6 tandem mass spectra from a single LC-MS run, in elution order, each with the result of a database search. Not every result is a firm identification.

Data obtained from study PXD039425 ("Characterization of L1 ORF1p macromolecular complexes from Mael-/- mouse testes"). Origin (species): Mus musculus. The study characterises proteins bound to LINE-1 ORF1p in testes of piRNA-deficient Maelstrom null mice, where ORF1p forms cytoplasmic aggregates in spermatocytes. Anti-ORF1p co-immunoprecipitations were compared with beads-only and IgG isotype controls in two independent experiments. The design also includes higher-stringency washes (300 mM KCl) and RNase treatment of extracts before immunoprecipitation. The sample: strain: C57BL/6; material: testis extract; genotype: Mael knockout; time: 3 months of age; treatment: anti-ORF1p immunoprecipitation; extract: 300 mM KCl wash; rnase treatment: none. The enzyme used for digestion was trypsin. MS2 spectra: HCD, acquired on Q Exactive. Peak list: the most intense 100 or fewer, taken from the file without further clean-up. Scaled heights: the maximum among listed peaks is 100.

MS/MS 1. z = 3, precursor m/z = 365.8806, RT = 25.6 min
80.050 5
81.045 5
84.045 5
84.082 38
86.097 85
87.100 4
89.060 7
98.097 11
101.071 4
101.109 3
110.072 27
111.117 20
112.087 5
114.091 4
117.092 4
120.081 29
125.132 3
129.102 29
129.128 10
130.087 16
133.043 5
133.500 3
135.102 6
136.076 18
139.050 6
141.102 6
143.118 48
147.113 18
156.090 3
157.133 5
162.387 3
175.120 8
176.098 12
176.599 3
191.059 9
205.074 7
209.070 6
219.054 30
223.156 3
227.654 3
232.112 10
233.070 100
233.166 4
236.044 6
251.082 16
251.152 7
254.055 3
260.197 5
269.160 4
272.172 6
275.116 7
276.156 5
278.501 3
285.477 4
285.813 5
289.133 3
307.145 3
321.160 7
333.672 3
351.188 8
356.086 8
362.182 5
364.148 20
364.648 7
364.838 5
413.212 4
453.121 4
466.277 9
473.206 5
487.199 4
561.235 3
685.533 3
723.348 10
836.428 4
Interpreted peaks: y1 +K (147.113), y2 +L (260.197), b2 +RH[Carbamidomethyl] (351.188), b2^2 (176.098), b4^2 +VT (276.156), b5^2 +D (333.672), b6 +G (723.348), b6^2 (362.182), b7 +L (836.428), y1-H2O (129.102), y1-NH3 (130.087), imm K-NH3 (84.082), imm L/I (86.097), imm K (101.109), imm H (110.072), imm R-NH3 (112.087), imm L/I 13C (87.100), b2^2 13C (176.599)
Plausible peptides:
1. RH[Carbamidomethyl]VTDGLLK [35%]
2. [Carbamidomethyl]-RHVTDGLLK [35%]

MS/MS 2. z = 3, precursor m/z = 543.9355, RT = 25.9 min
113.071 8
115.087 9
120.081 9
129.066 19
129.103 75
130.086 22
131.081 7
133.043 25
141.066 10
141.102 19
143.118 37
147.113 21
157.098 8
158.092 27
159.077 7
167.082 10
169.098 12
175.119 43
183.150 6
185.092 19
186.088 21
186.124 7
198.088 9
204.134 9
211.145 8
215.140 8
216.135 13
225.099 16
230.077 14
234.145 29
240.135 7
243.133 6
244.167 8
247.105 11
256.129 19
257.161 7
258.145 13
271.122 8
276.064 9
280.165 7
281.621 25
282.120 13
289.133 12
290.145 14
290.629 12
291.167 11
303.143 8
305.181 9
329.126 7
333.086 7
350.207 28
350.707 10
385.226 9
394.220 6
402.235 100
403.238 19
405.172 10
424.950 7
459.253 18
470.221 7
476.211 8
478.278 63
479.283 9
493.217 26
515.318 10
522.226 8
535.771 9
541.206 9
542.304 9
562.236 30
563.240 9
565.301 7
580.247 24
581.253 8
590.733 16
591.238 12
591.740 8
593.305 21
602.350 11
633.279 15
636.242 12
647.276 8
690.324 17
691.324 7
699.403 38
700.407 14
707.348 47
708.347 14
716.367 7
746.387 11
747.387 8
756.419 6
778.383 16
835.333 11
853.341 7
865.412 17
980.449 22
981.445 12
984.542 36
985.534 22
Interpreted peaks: y1 +K (147.113), y2 +S (234.145), y3 +A (305.181), y4 +P (402.235), y5 +L (515.318), y6 +S (602.350), y7 +P (699.403), y7^2 (350.207), y10 +PTS (984.542), b1 +[Carbamidomethyl]-A (129.066), b2 +G (186.088), y1-H2O (129.103), y1-NH3 (130.086), y2-H2O (216.135), b3-H2O (225.099), b14-NH3^2 (690.324), a2 (158.092), int(GGD) (230.077), int(PAS) (256.129), int(GDC[Carbamidomethyl]) (333.086), imm C(cam) (133.043), y7^2 13C (350.707), y4 13C (403.238), y7 13C (700.407)
Plausible peptides:
1. [Carbamidomethyl]-AGGDC[Carbamidomethyl]KPTSPSLPASK [60%]
2. AGGDC[Carbamidomethyl]K[Carbamidomethyl]PTSPSLPASK [10%]

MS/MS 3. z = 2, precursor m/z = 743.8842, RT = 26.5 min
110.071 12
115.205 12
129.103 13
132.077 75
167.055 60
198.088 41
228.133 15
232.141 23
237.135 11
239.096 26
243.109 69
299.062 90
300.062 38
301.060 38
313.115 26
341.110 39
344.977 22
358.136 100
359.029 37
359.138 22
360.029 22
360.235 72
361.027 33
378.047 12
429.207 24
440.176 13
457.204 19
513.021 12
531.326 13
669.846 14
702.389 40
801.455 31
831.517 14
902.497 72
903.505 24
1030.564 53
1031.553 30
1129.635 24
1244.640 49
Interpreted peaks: y3 +GRK (360.235), y6 +NID (702.389), y7 +V (801.455), y8 +T (902.497), y9 +Q (1030.564), y10 +V (1129.635), b2 +[Carbamidomethyl]-GQ (243.109), b3 +D (358.136), b4 +V (457.204), y1-H2O (129.103), b3-NH3 (341.110), b4-NH3 (440.176), a4 (429.207), int(VQ) (228.133), b3 13C (359.138), y8 13C (903.505)
Plausible peptides:
1. [Carbamidomethyl]-GQDVQTVNIDGRK [45%]

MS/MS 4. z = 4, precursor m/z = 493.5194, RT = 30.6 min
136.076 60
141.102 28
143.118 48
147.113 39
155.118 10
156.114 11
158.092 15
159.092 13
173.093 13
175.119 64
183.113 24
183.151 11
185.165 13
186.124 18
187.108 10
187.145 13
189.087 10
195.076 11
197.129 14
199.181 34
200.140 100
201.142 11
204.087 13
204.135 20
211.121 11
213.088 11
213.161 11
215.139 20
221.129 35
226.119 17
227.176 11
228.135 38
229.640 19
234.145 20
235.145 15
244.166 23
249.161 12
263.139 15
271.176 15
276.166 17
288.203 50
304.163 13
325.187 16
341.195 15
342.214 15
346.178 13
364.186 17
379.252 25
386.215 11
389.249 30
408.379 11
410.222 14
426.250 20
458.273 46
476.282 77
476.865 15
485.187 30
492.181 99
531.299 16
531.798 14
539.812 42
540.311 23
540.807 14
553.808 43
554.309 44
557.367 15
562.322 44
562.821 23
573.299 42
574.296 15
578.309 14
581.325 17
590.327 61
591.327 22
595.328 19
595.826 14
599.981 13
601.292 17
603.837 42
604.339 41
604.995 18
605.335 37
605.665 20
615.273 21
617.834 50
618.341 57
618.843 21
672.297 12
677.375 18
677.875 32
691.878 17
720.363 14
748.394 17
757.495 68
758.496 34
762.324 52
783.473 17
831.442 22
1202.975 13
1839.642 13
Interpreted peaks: y1 +R (175.119), y2 +I (288.203), y3 +T (389.249), y4 +S (476.282), y5 +N (590.327), y14^3 (581.325), y15^3 +A (604.995), b3 +[Carbamidomethyl]-TAR (386.215), b9^2 (553.808), b10^2 +Q (617.834), b12^2 +FN (748.394), y1-NH3 (158.092), y2-NH3 (271.176), y3-H2O^2 (186.124), y4-H2O (458.273), y4-H2O^2 (229.640), y5-NH3 (573.299), y6-NH3 (720.363), b9^2 13C (554.309), y5 13C (591.327), b10^2 13C (618.341), b10^2 13C2 (618.843)
Plausible peptides:
1. [Carbamidomethyl]-TARPPLREQQFNSTIR [70%]

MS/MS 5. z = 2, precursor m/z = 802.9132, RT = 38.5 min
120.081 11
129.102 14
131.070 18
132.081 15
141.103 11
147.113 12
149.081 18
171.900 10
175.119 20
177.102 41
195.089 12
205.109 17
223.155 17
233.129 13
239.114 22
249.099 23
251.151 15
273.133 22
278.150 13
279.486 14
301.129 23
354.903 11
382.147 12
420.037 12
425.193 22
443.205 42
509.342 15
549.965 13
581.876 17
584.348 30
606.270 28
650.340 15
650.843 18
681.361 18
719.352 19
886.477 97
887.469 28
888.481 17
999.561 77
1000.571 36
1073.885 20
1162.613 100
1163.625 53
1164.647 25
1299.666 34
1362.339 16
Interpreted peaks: y1 +R (175.119), y5 (584.348), y8 +STN (886.477), y9 +L (999.561), y10 +Y (1162.613), y11 +H (1299.666), y11^2 (650.340), b3 +[Carbamidomethyl]-FTH (443.205), b4 +Y (606.270), b5 +L (719.352), y6-NH3 (681.361), b3-H2O (425.193), a1 (177.102), a2 (278.150), int(TH) (239.114), int(HY-CO) (273.133), int(HY) (301.129), imm F (120.081), y11^2 13C (650.843), y9 13C (1000.571), y10 13C (1163.625)
Plausible peptides:
1. [Carbamidomethyl]-FTHYLSTNPALQR [65%]

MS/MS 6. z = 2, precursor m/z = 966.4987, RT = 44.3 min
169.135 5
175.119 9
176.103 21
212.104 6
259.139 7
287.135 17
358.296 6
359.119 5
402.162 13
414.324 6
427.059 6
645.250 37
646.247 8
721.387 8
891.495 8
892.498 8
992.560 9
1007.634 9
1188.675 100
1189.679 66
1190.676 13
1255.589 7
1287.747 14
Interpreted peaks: y1 +R (175.119), y8 (891.495), y9 +T (992.560), y11 +PV (1188.675), y12 +V (1287.747), b2 +[Carbamidomethyl]-TQ (287.135), b3 +D (402.162), b5 +QD (645.250), a2 (259.139), int(DQD) (359.119), b5 13C (646.247), y8 13C (892.498), y11 13C (1189.679), y11 13C2 (1190.676)
Plausible peptides:
1. [Carbamidomethyl]-TQDQDVPVTGYGQVVLR [40%]